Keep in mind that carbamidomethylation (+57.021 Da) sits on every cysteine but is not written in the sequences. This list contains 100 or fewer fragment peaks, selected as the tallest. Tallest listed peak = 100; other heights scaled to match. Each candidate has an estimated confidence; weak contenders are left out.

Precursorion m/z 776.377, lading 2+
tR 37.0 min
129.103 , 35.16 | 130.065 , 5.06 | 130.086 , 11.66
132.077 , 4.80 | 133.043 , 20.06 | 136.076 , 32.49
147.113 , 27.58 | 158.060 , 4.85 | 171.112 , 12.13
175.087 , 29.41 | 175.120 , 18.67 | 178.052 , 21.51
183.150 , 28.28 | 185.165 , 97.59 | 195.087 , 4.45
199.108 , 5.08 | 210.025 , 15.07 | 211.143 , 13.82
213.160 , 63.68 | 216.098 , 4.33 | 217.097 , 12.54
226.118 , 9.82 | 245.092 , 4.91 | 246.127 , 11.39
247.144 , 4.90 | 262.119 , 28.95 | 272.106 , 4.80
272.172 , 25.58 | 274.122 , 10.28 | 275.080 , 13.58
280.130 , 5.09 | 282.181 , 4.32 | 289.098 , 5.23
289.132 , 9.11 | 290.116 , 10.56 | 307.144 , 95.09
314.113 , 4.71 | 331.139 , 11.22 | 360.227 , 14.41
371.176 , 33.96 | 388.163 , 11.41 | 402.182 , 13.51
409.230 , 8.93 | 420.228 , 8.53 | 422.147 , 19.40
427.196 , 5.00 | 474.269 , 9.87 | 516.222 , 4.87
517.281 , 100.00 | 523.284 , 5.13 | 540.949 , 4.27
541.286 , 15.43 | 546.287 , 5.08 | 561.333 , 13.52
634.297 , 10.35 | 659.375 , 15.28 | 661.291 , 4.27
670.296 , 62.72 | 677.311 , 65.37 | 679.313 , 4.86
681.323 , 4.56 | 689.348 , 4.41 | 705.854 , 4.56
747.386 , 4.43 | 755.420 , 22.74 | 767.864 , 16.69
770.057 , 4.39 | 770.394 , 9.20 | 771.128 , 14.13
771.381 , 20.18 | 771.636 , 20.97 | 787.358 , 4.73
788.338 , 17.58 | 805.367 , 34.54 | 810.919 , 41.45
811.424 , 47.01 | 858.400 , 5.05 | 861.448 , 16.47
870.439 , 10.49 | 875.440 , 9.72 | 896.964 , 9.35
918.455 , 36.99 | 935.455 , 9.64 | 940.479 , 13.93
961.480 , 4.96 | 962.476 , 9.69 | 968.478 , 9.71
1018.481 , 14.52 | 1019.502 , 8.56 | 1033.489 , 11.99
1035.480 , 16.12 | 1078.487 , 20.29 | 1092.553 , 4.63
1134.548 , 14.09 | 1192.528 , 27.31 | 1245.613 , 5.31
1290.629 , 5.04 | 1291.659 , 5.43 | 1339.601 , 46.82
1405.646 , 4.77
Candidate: IVFNCLQCPICK
Probability correct: 0.99
Not ruled out: n/a
Intensity explained: 62%
Backbone bonds with an ion: 10 of 11
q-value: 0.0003
Source protein: RCR-type E3 ubiquitin transferase (DDB_G0284853, Q54P29)
Residues: 3955-3966
Taxon: Dictyostelium discoideum
Stretches of unproven order: I1-V2
Identified fragments: y1 = 147.113, y2 = 307.144, y3 = 420.228, y4 = 517.281, y5 = 677.311, y6 = 805.367, y7 = 918.455, y8 = 1078.487, y9 = 1192.528, y10 = 1339.601, y10++ = 670.296, b2 = 213.160, b3 = 360.227, b4 = 474.269, b5 = 634.297, b6 = 747.386, b7 = 875.440, b8 = 1035.480, b10 = 1245.613, b11 = 1405.646, y1-H2O = 129.103, y1-NH3 = 130.086, y2-H2O = 289.132, y2-NH3 = 290.116, y6-NH3 = 788.338, a2 = 185.165, p-NH3++ = 767.864, internal PI-CO = 183.150, internal PI = 211.143, internal CL-CO = 246.127, internal VF = 247.144, internal FN = 262.119, internal CL = 274.122, internal NC = 275.080, internal QC = 289.098, internal CPI = 371.176, internal NCL = 388.163, internal CLQ = 402.182, internal FNC = 422.147, internal NCLQ = 516.222, imm C(cam) = 133.043

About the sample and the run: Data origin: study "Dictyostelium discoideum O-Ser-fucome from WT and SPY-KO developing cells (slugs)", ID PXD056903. The sample analysed here came from Dictyostelium discoideum. The sample: strain: AX3; genotype: wild type; treatment: immunoprecipitation with anti-O-Ser-fucose antibody; extract: anti-FOS immunoprecipitate. Protein digestion was performed with trypsin. MS2 spectra: HCD, acquired on Q Exactive Plus.